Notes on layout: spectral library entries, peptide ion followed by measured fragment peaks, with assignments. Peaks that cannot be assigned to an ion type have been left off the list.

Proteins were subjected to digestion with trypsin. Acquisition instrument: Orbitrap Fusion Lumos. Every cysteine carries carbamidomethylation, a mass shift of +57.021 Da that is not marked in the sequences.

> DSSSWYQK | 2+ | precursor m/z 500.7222
101.070/4.5 imm. Q
129.102/18.4 y1-H2O
130.086/13.9 y1-NH3
136.076/13.5 imm. Y
147.113/26.5 y1
159.091/27.5 imm. W
175.071/100.0 a2
185.055/23.7 b2-H2O
203.066/29.6 b2
246.124/5.8 int. SW-CO
257.161/20.0 y2-H2O
258.144/37.3 y2-NH3
272.087/15.3 b3-H2O
274.117/15.0 int. SW
275.171/26.7 y2
292.128/17.5 int. YQ
304.148/4.1 y4-NH3^2
322.155/8.0 int. WY-CO
343.138/16.7 int. SSW-H2O
350.149/4.3 int. WY
359.120/4.1 b4-H2O
361.151/12.3 int. SSW
390.688/6.9 y6-H2O^2
437.181/4.1 int. SWY
438.234/50.4 y3
478.210/3.8 int. WYQ
524.216/7.6 int. SSWY
607.292/5.3 y4-NH3
624.311/43.3 y4
711.344/50.2 y5
798.375/74.0 y6
Probability correct: 99%

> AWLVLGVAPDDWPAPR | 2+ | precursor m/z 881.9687
159.092/18.5 imm. W
175.119/9.1 y1
258.123/85.8 b2
300.171/9.3 int. WL
371.205/54.3 b3
626.341/100.0 y5
741.371/18.6 y6
953.448/48.0 y8
1024.483/43.9 y9
1180.573/66.8 y11
1293.655/41.5 y12
Probability correct: 99%

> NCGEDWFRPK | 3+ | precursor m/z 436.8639
102.054/9.1 imm. E
120.081/19.7 imm. F
129.102/10.7 y1-H2O
130.086/7.7 y1-NH3
133.043/9.4 imm. C(cam)
147.112/12.5 y1
159.076/15.9 int. GE-CO
159.091/43.5 imm. W
187.071/10.2 int. GE
218.059/5.2 int. CG
226.154/6.7 y2-H2O
244.165/22.6 y2
275.081/9.4 b2
304.175/11.2 int. FR
347.101/4.6 int. CGE
358.697/9.8 y5-NH3^2
382.257/3.9 y3-H2O
383.241/8.7 y3-NH3
400.266/34.1 y3
462.127/4.5 int. CGED
490.254/6.1 int. WFR
517.755/10.1 y8^2
529.326/4.4 y4-H2O
530.311/9.1 y4-NH3
547.334/100.0 y4
733.413/54.3 y5
831.408/3.8 y6-NH3
848.441/49.9 y6
959.467/33.7 y7-H2O
977.486/8.3 y7
Probability correct: 99%

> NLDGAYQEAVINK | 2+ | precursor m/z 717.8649
129.102/14.2 y1-H2O
130.086/7.0 y1-NH3
136.075/12.1 imm. Y
147.113/30.0 y1
200.139/100.0 a2
211.108/11.7 b2-NH3
228.134/35.4 b2
244.093/9.3 int. DGA
244.126/7.5 y2-NH3
261.157/50.4 y2
292.129/13.5 int. YQ
300.155/6.3 int. EAV
326.134/4.4 b3-NH3
329.146/8.3 int. QEA
343.162/7.3 b3
374.239/29.0 y3
421.169/5.5 int. YQE
428.212/5.4 int. QEAV
471.221/4.2 b5
473.309/16.0 y4
544.345/22.3 y5
673.389/12.1 y6
784.420/9.6 y7-NH3
801.448/13.2 y7
964.502/23.1 y8
1092.571/18.7 y10
1207.592/34.9 y11
Probability correct: 99%

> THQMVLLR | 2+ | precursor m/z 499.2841
110.071/10.9 imm. H
158.092/1.5 y1-NH3
175.119/12.4 y1
211.119/7.3 a2
221.103/3.9 b2-H2O
239.113/47.4 b2
260.106/1.6 int. QM
266.125/4.2 int. HQ
271.175/3.0 y2-NH3
288.203/3.0 y2
349.162/1.5 b3-H2O
359.173/2.9 int. QMV
367.172/9.6 b3
384.260/1.6 y3-NH3
401.286/4.9 y3
472.259/1.2 int. QMVL
490.276/1.6 precursor-H2O^2
597.280/1.3 b5
631.395/36.3 y5
710.363/1.3 b6
742.428/15.5 y6-NH3
759.453/100.0 y6
896.511/30.8 y7
Probability correct: 99%

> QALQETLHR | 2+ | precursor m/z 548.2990
101.071/14.1 a1
110.071/4.0 imm. H
172.108/24.1 a2
175.119/36.2 y1
182.092/27.1 b2-H2O
183.076/7.1 b2-NH3
200.103/22.5 b2
242.149/10.4 int. LQ
258.107/6.6 int. QE
296.158/17.0 b3-NH3
312.180/48.0 y2
383.203/10.3 y6-H2O^2
392.207/4.8 y6^2
423.233/3.3 b4-H2O
424.215/8.5 b4-NH3
425.263/20.4 y3
484.269/3.6 y8^2
508.296/2.5 y4-H2O
509.278/4.8 y4-NH3
526.308/47.7 y4
552.281/2.3 b5-H2O
553.261/2.9 b5-NH3
653.326/2.8 b6-H2O
655.351/80.2 y5
765.398/6.3 y6-H2O
766.384/58.1 y6-NH3
783.410/91.4 y6
879.469/4.6 y7-NH3
896.493/100.0 y7
903.468/3.2 b8-H2O
967.529/20.6 y8
Probability correct: 99%